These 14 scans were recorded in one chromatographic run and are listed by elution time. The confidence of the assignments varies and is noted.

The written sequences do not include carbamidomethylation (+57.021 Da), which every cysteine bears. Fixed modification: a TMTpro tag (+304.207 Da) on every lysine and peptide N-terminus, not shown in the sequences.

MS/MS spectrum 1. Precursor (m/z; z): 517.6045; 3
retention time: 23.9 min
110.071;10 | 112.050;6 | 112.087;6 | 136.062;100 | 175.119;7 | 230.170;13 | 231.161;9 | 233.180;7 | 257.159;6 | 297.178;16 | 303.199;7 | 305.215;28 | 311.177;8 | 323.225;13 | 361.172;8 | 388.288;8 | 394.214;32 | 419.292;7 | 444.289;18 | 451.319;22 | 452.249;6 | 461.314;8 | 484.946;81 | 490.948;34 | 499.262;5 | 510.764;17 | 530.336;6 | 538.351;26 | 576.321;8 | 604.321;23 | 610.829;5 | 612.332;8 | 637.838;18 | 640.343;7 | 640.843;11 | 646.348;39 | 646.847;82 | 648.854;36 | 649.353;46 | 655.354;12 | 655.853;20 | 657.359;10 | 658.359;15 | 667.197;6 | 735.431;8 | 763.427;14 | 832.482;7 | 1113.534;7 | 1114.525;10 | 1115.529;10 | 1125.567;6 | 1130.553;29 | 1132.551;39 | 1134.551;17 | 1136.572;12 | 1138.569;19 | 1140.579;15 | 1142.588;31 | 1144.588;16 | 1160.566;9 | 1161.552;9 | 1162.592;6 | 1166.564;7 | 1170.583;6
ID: RCPS[Phospho]QSK [very strong, 99%]
Modifications: phosphorylation on S4; Mass error: -1.1 ppm; Share of listed intensity explained: 23%; Bonds covered: 4 of 6; Order not fixed by the main ion series: P3-Q5
Ion assignments: y1 (451.319); y2 (538.351); b1 (461.314); b1++ (231.161); b2++ (311.177); y4-H3PO4 (735.431); y5-H3PO4 (832.482); b2-NH3 (604.321); b4-H3PO4++ (394.214); parent-H3PO4+++ (484.946); imm R-NH3 (112.087); tag ion (305.215)

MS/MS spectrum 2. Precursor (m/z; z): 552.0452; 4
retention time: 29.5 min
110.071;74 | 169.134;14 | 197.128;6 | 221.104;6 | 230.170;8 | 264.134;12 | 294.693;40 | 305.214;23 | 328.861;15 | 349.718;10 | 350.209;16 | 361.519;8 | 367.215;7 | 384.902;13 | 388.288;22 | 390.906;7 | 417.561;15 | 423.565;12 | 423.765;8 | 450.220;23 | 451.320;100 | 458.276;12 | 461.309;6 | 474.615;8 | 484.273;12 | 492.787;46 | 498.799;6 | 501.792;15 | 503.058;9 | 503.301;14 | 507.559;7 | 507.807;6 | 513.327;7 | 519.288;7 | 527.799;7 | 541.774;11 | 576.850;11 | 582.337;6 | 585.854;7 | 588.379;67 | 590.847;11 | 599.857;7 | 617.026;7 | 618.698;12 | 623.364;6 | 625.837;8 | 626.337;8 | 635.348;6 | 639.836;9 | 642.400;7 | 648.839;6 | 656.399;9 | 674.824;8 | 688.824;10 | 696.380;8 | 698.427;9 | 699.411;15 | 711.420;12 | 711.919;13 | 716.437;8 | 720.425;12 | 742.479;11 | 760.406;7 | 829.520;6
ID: RQTRS[Phospho]S[Phospho]PVLQHK [strong, 95%]
Modifications: phosphorylation on S5 and phosphorylation on S6; Mass error: +1.8 ppm; Share of listed intensity explained: 49%; Bonds covered: 6 of 11; Order not fixed by the main ion series: R1-R4, P7-V8
Ion assignments: y1 (451.320); y2 (588.379); y2++ (294.693); y3 (716.437); y4 (829.520); y6++ (513.327); b4++ (423.765); b8++ (688.824); y3-H2O (698.427); y3-NH3 (699.411); y3-NH3++ (350.209); b5-H3PO4++ (458.276); b6-H3PO4++ (541.774); b8-H3PO4++ (639.836); b9-H3PO4++ (696.380); b10-H3PO4++ (760.406); int. PV-CO (169.134); int. PV (197.128); imm H (110.071); tag ion (305.214)

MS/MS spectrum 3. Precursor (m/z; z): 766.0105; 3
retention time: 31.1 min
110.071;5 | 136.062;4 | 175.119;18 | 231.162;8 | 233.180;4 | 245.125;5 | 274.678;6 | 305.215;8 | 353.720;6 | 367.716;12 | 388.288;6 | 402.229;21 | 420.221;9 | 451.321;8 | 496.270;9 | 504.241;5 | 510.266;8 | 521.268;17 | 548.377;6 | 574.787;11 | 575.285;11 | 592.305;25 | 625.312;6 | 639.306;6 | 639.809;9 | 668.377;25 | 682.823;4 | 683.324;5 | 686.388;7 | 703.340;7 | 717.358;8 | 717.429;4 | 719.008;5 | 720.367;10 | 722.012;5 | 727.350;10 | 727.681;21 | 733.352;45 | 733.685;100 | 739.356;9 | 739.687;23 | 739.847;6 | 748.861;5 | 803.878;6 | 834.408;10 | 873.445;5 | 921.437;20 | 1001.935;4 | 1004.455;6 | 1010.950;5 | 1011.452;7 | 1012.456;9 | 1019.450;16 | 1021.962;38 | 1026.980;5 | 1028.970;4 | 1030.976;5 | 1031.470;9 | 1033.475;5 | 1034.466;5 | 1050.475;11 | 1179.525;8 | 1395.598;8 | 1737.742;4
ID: RSWS[Phospho]SEEESNQATGTSR [very strong, 98%]
Modifications: phosphorylation on S4; Mass error: +0.3 ppm; Share of listed intensity explained: 57%; Bonds covered: 13 of 16; Order not fixed by the main ion series: S5-E6, G14-S16
Ion assignments: y1 (175.119); y4 (420.221); y5 (521.268); y6 (592.305); y7 (720.367); y8 (834.408); y9 (921.437); y10 (1050.475); y11 (1179.525); y13 (1395.598); b1++ (231.162); b2++ (274.678); b3++ (367.716); y2-NH3 (245.125); y5-NH3 (504.241); y7-NH3 (703.340); y16-H3PO4 (1737.742); b4-H3PO4++ (402.229); b6-H3PO4++ (510.266); b7-H3PO4++ (574.787); b8-H3PO4++ (639.306); b9-H3PO4++ (682.823); b10-H3PO4++ (739.847); b11-H3PO4++ (803.878); parent-H3PO4+++ (733.352); tag ion (305.215); b7-H3PO4++ iso1 (575.285); b9-H3PO4++ iso1 (683.324); parent-H3PO4+++ iso1 (733.685)

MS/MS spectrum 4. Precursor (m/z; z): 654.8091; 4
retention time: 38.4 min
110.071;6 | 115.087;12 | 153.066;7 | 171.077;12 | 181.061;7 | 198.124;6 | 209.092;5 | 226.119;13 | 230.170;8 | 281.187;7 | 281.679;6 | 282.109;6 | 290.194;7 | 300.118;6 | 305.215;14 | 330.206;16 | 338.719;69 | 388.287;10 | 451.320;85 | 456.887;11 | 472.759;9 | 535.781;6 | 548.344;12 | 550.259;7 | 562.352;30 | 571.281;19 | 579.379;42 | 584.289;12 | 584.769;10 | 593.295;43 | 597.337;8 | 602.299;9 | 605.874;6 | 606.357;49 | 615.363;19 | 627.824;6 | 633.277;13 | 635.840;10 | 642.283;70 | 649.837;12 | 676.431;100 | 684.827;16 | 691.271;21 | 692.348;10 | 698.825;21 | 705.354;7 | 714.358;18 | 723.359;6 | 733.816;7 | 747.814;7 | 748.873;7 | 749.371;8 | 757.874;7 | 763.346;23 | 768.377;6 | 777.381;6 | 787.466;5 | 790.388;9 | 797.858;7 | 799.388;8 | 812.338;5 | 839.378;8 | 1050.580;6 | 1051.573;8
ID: SRPTS[Phospho]EGS[Phospho]DIESTEPQK [moderate, 70%]; alternatively SRPT[Phospho]SEGS[Phospho]DIESTEPQK [very weak, 25%]
Same sequence; the site is what is uncertain.
Ion assignments, assuming the first: y1 (451.320); y2 (579.379); y2++ (290.194); y3 (676.431); y3++ (338.719); b2 (548.344); b7++ (550.259); b9++ (691.271); b10++ (747.814); b11++ (812.338); y2-NH3 (562.352); y2-NH3++ (281.679); y3-NH3++ (330.206); y4-H2O (787.466); b6-H3PO4++ (472.759); b8-H3PO4++ (584.769); b9-H3PO4++ (642.283); b10-H3PO4++ (698.825); b11-H3PO4++ (763.346); int. PQ-CO (198.124); int. PQ (226.119); tag ion (305.215)

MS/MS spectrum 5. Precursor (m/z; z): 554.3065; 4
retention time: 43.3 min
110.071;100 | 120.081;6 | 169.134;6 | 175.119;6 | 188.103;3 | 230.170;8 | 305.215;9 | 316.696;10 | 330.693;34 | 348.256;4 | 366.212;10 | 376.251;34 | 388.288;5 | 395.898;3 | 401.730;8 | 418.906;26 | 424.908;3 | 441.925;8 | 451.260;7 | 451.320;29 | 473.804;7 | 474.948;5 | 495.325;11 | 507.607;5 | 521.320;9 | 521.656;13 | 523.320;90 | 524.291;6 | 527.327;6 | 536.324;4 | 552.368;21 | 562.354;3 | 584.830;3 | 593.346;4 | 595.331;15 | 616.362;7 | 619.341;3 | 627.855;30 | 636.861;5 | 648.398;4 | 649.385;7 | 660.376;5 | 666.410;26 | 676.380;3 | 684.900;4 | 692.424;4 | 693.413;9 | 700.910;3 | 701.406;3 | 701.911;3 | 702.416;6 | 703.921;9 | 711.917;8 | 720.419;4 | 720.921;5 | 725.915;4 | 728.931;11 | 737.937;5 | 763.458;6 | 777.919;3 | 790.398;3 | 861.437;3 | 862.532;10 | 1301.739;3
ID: AFHAALRNS[Phospho]PVNTK [very strong, 99%]
Modifications: phosphorylation on S9; Mass error: +0.1 ppm; Share of listed intensity explained: 67%; Bonds covered: 11 of 13; Order not fixed by the main ion series: L6-R7, P10-V11
Ion assignments: y1 (451.320); y2 (552.368); y3 (666.410); y5 (862.532); y11++ (777.919); b1 (376.251); b2 (523.320); b3 (660.376); b3++ (330.693); b4++ (366.212); b5++ (401.730); b7++ (536.324); b8++ (593.346); b8+++ (395.898); y3-H2O (648.398); y3-NH3 (649.385); y10-H3PO4++ (693.413); y11-H3PO4++ (728.931); b8-NH3++ (584.830); b9-H3PO4++ (627.855); b10-H3PO4++ (676.380); b11-H3PO4++ (725.915); a1 (348.256); a2 (495.325); imm H (110.071); imm F (120.081); tag ion (305.215)

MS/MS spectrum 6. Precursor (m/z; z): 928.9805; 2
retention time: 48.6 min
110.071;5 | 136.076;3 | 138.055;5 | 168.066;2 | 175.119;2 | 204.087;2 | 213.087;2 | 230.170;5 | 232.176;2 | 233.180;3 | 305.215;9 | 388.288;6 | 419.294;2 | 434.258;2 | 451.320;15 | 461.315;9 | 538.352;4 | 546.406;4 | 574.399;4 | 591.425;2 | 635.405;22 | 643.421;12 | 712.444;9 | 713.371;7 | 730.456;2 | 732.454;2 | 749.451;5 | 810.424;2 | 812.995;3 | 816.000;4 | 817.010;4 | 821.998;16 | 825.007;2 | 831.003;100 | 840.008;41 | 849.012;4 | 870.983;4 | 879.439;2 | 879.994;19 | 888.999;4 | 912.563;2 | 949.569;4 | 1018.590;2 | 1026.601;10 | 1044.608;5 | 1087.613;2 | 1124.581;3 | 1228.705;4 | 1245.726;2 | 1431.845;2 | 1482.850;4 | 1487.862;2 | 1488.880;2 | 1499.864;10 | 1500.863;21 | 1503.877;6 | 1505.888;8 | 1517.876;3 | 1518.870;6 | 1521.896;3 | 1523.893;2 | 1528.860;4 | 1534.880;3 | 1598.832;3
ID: RLS[Phospho]S[Phospho]SLNPSK [moderate, 65%]; alternatively RLS[Phospho]SS[Phospho]LNPSK [very weak, 30%]
Same sequence; the site is what is uncertain.
Ion assignments, assuming the first: y1 (451.320); y2 (538.352); y3 (635.405); y4 (749.451); y6 (949.569); b1 (461.315); b2 (574.399); y7-H3PO4 (1018.590); b3-H3PO4 (643.421); b4-H3PO4 (810.424); b7-H3PO4 (1124.581); a2 (546.406); parent-H3PO4++ (879.994); tag ion (305.215)

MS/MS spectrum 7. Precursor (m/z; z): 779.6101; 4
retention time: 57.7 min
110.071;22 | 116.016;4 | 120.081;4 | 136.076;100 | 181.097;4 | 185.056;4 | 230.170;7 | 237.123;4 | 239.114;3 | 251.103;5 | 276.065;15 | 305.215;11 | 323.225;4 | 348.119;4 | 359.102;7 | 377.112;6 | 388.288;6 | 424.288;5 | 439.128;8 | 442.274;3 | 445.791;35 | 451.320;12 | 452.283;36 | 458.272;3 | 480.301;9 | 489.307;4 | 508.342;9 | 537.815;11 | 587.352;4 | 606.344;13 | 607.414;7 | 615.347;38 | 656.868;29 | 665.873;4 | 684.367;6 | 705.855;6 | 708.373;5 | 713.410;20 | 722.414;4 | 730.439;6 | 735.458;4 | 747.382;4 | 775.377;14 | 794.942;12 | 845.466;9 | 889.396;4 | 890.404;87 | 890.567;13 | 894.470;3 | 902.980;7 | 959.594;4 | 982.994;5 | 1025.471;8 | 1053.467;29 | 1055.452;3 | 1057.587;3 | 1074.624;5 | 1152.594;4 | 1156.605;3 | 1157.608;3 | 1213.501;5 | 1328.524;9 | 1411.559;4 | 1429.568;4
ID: FYCDYCDTYLTHDS[Phospho]PSVRK [very strong, 99%]
Modifications: phosphorylation on S14; Mass error: -0.0 ppm; Share of listed intensity explained: 84%; Bonds covered: 11 of 18; Order not fixed by the main ion series: Y9-L10, T11-S14, P15-R18
Ion assignments: y1 (451.320); y5 (890.567); y5++ (445.791); y9++ (705.855); b1 (452.283); b2 (615.347); b3 (775.377); b4 (890.404); b5 (1053.467); b6 (1213.501); b7 (1328.524); b8 (1429.568); y6-H3PO4 (959.594); y6-H3PO4++ (480.301); y7-H3PO4 (1074.624); y7-H3PO4++ (537.815); y8-H3PO4++ (606.344); y9-H3PO4++ (656.868); y10-H3PO4++ (713.410); y11-H3PO4++ (794.942); y12-H3PO4++ (845.466); y13-H3PO4++ (902.980); y14-H3PO4++ (982.994); b8-H2O (1411.559); a1 (424.288); a2 (587.352); a3 (747.382); a5 (1025.471); int. TH (239.114); int. CD (276.065); int. CDT-H2O (359.102); int. CDT (377.112); int. YCD (439.128); imm H (110.071); imm F (120.081); imm Y (136.076); tag ion (305.215)

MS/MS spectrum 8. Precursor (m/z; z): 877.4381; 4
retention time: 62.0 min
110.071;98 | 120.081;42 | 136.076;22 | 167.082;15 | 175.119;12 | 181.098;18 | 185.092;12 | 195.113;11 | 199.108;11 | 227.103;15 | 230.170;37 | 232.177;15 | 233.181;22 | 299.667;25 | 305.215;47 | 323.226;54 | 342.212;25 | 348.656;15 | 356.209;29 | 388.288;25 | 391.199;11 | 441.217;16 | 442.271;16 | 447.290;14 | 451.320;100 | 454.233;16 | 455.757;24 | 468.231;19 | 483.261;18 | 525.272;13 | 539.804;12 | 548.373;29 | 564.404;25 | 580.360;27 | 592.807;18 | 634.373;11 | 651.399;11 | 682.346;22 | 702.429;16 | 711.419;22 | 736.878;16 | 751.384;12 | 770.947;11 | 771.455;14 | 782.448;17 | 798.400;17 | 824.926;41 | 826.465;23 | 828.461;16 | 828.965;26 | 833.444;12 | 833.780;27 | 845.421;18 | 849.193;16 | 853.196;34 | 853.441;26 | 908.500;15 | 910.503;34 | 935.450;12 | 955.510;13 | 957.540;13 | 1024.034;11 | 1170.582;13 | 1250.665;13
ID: DQYSHLLSDHFLPYQGHNS[Phospho]FREK [moderate, 70%]; alternatively DQYSHLLSDHFLPY[Phospho]QGHNSFREK [very weak, 20%]; alternatively anything else [very weak, 10%]
Same sequence; the site is what is uncertain.
Ion assignments, assuming the first: y1 (451.320); y2 (580.360); y4++ (442.271); b4 (798.400); b5 (935.450); b5++ (468.231); b9++ (682.346); y11-H3PO4++ (824.926); imm H (110.071); imm F (120.081); imm Y (136.076); tag ion (305.215)

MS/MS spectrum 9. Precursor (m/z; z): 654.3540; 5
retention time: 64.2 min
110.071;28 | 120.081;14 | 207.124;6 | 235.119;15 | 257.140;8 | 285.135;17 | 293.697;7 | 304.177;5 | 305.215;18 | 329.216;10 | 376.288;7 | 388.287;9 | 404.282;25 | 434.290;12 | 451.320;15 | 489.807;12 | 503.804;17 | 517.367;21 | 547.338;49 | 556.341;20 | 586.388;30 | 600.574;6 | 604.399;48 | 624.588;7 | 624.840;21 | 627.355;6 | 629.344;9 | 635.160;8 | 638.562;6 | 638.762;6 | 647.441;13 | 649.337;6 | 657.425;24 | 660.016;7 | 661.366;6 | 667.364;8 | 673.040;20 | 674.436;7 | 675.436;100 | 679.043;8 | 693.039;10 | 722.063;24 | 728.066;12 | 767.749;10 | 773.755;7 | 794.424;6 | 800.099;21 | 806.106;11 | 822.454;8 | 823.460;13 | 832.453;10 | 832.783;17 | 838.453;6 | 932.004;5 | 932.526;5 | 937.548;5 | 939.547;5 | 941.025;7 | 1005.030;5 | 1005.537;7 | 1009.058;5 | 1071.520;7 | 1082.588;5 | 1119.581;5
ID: VLSAPPHFHFGQTNRT[Phospho]PEFLRK [moderate, 80%]; alternatively VLSAPPHFHFGQT[Phospho]NRTPEFLRK [very weak, 10%]
Same sequence; the site is what is uncertain.
Ion assignments, assuming the first: y1 (451.320); y4++ (434.290); y6++ (547.338); y13+++ (660.016); b1 (404.282); b2 (517.367); b3 (604.399); b4 (675.436); b7++ (503.804); y5-H2O++ (489.807); y14-H3PO4++ (1009.058); y15-H3PO4++ (1082.588); b3-H2O (586.388); b4-H2O (657.425); a1 (376.288); a4 (647.441); int. PH-CO (207.124); int. PH (235.119); int. HF-CO (257.140); int. HF (285.135); imm H (110.071); imm F (120.081); tag ion (305.215)

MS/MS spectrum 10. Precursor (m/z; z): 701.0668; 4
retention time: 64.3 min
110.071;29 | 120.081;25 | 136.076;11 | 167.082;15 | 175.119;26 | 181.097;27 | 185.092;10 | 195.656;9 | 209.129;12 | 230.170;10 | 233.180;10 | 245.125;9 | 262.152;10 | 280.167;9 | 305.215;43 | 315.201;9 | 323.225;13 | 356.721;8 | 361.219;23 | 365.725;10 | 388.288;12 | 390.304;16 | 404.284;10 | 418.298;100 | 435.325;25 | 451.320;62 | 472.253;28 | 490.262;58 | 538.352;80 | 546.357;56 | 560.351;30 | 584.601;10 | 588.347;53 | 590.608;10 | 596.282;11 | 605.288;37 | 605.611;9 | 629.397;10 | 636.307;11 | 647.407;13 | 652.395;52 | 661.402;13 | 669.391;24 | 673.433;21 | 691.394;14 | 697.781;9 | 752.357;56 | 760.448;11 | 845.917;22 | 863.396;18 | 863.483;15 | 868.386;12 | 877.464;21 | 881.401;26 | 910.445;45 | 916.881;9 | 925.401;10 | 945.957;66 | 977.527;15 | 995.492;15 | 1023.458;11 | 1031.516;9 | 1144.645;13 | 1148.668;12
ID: LQTT[Phospho]DNLLPM[Oxidation]S[Phospho]PEEFDEVSR [strong, 85%]; alternatively LQT[Phospho]TDNLLPM[Oxidation]S[Phospho]PEEFDEVSR [very weak, 10%]
Same sequence; the site is what is uncertain.
Modifications: phosphorylation on T4, oxidation on M10 and phosphorylation on S11; Mass error: +5.0 ppm; Share of listed intensity explained: 37%; Bonds covered: 10 of 19; Order not fixed by the main ion series: T4-E13
Ion assignments, assuming the first: y1 (175.119); y2 (262.152); y3 (361.219); y4 (490.262); y5 (605.288); y6 (752.357); y7 (881.401); b1 (418.298); b2 (546.357); b3 (647.407); y2-NH3 (245.125); y4-H2O (472.253); y7-H2O (863.396); b3-H2O (629.397); a1 (390.304); imm F (120.081); tag ion (305.215)

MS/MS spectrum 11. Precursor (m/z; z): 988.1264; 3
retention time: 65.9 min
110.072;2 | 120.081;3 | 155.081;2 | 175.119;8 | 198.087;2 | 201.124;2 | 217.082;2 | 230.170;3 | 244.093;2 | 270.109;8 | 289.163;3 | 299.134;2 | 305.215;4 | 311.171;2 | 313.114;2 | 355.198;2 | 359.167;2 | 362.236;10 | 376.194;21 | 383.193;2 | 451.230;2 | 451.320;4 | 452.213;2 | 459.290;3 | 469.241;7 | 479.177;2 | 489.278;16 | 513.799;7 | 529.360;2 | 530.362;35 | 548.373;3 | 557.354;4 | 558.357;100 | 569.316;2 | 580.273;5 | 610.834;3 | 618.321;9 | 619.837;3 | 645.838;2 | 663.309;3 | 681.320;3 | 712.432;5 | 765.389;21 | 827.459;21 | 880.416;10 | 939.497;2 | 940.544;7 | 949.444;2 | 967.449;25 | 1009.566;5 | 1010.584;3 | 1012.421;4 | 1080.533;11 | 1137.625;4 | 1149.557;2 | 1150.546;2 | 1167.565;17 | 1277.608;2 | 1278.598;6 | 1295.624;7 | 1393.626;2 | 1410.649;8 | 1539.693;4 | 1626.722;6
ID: GPVPGDLS[Phospho]QTSEDQSLSDFEISNR [very strong, 98%]
Modifications: phosphorylation on S8; Mass error: +0.3 ppm; Share of listed intensity explained: 85%; Bonds covered: 20 of 23; Order not fixed by the main ion series: P4-G5, S8-T10
Ion assignments: y1 (175.119); y2 (289.163); y3 (376.194); y4 (489.278); y5 (618.321); y6 (765.389); y7 (880.416); y8 (967.449); y9 (1080.533); y10 (1167.565); y11 (1295.624); y12 (1410.649); y13 (1539.693); y14 (1626.722); b1 (362.236); b2 (459.290); b3 (558.357); b5 (712.432); b6 (827.459); b7 (940.544); y3-NH3 (359.167); y8-H2O (949.444); y10-H2O (1149.557); y10-NH3 (1150.546); y11-H2O (1277.608); y11-NH3 (1278.598); y12-NH3 (1393.626); b8-H3PO4 (1009.566); b9-H3PO4 (1137.625); a3 (530.362); int. PG (155.081); int. SL (201.124); int. SE (217.082); int. DQ (244.093); int. PGD (270.109); int. PGDL (383.193); int. SDFE (479.177); imm F (120.081); tag ion (305.215)

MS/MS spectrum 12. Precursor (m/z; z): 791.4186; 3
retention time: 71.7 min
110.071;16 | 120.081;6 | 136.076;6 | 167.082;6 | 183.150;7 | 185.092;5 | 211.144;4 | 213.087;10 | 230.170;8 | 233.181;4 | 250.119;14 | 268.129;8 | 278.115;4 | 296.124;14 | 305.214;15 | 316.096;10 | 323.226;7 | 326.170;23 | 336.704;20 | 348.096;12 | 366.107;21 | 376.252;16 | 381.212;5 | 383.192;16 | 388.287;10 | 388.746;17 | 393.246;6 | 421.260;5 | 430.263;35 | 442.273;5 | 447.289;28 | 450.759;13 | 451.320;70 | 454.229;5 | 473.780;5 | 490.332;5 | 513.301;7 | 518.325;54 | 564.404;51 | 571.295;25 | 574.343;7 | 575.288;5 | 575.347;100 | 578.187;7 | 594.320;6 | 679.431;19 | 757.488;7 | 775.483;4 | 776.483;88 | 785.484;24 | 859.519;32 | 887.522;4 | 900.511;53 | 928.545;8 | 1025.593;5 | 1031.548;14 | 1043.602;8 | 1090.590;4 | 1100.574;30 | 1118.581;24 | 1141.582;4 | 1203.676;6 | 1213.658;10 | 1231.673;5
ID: AAAGPLDMSLPST[Phospho]PDIK [very strong, 98%]
Modifications: phosphorylation on T13; Mass error: -0.7 ppm; Share of listed intensity explained: 80%; Bonds covered: 13 of 16; Order not fixed by the main ion series: P5-L6, P11-T13
Ion assignments: y1 (451.320); y2 (564.404); y3 (679.431); y4 (776.483); y4++ (388.746); y7 (1141.582); y7++ (571.295); b1 (376.252); b2 (447.289); b3 (518.325); b4 (575.347); b6 (785.484); b7 (900.511); b8 (1031.548); b9 (1118.581); b10 (1231.673); y5-H3PO4 (859.519); y5-H3PO4++ (430.263); y6-H3PO4++ (473.780); y7-H3PO4 (1043.602); b9-H2O (1100.574); b10-H2O (1213.658); a3 (490.332); a6 (757.488); a9 (1090.590); a10 (1203.676); int. PS-H2O (167.082); int. PL-CO (183.150); int. PS (185.092); int. PL (211.144); int. PD (213.087); int. PLD (326.170); int. PST[Phospho]-H2O (348.096); int. PST[Phospho] (366.107); int. GPLD (383.192); int. PST[Phospho]PD (578.187); tag ion (305.214)

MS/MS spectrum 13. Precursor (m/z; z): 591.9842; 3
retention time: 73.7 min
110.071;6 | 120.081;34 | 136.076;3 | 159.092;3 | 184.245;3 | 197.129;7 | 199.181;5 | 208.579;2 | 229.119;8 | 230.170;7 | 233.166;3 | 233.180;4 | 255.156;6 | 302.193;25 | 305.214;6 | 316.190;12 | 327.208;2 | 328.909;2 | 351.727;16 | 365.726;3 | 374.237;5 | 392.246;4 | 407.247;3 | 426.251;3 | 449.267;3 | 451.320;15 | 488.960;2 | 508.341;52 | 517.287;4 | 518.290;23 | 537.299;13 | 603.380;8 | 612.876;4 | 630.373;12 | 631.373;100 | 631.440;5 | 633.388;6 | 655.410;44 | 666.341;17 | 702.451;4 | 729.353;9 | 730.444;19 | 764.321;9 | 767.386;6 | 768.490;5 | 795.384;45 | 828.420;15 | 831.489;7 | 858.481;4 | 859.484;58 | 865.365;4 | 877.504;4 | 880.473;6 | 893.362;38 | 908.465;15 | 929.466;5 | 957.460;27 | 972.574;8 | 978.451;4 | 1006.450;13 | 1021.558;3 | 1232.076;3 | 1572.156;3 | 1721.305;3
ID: S[Phospho]YEEIIFGK [very strong, 99%]
Modifications: phosphorylation on S1; Mass error: +3.4 ppm; Share of listed intensity explained: 40%; Bonds covered: 6 of 8; Order not fixed by the main ion series: S1-E3
Ion assignments: y1 (451.320); y2 (508.341); y3 (655.410); y4 (768.490); b3 (764.321); b4 (893.362); b5 (1006.450); b2-H3PO4 (537.299); b3-H3PO4 (666.341); b4-H3PO4 (795.384); b5-H3PO4 (908.465); b6-H3PO4 (1021.558); a4 (865.365); a5 (978.451); imm F (120.081); imm Y (136.076); tag ion (305.214)

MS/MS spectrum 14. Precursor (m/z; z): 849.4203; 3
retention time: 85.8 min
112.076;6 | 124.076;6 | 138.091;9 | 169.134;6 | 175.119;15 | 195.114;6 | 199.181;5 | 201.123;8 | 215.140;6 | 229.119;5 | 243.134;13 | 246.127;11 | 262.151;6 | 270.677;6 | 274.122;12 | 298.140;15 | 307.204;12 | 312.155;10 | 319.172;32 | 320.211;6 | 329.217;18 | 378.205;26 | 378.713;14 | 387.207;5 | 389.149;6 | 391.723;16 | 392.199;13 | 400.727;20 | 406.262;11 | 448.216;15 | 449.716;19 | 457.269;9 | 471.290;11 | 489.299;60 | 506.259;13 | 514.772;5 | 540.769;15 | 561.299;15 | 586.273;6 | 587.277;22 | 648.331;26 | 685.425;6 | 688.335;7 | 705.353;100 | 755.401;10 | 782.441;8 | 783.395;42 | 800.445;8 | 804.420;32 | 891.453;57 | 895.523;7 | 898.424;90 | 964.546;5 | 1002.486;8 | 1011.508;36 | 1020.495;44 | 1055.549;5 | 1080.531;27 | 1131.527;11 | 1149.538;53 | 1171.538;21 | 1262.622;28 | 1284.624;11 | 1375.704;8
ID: TT[Phospho]PVDLCLLEESVGSLEGSR [very strong, 98%]
Modifications: phosphorylation on T2; Mass error: +3.3 ppm; Share of listed intensity explained: 72%; Bonds covered: 18 of 19; Order not fixed by the main ion series: P3-V4
Ion assignments: y1 (175.119); y2 (262.151); y3 (319.172); y4 (448.216); y5 (561.299); y6 (648.331); y7 (705.353); y8 (804.420); y9 (891.453); y10 (1020.495); y11 (1149.538); y12 (1262.622); y13 (1375.704); b1 (406.262); b2 (587.277); b4 (783.395); b5 (898.424); b6 (1011.508); b7 (1171.538); b8 (1284.624); y10-H2O (1002.486); y11-H2O (1131.527); b2-H3PO4 (489.299); b4-H3PO4 (685.425); b5-H3PO4 (800.445); a4 (755.401); int. SL (201.123); int. LE-CO (215.140); int. DL (229.119); int. LE (243.134); int. LC-CO (246.127); int. LC (274.122); int. PVD (312.155); int. LCL (387.207); int. DLC (389.149)

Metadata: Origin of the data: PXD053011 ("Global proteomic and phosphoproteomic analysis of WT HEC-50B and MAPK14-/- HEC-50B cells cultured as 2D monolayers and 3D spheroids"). Source organism: Homo sapiens. Conditions of this sample: strain: HEC-50B; material: cells; time: 12 days culture; extract: phosphopeptides (Fe-NTA enrichment); mixed conditions: wild type and MAPK14 knockout, 2D monolayer and 3D spheroid; fraction: 4. Peptides were produced with trypsin as the protease. Fragment spectra were generated by HCD and measured on Orbitrap Exploris 480.